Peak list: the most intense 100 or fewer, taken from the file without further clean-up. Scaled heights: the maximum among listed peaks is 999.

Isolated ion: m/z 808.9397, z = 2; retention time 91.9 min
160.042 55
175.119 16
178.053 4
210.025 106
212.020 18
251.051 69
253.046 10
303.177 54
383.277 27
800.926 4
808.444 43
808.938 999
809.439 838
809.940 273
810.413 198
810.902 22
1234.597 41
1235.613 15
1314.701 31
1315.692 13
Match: IIRPSAEYVGVEQR
How sure: 60%
Matched peaks:
808.938 prec++
809.439 prec++ iso1
809.940 prec++ iso2
303.177 y2+
1234.597 y11+
1314.701 b12+
383.277 b3+
175.119 y1+

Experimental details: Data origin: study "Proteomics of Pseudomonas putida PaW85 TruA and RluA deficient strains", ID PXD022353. The specimen is from Pseudomonas putida KT2440. Conditions of this sample: strain: PaW85 (KT2440 isogenic); material: whole cells; genotype: truA deletion; medium: M9 glucose + casamino acids; time: mid-log phase. Peptides were generated by digestion with trypsin. Instrument | LTQ Orbitrap XL.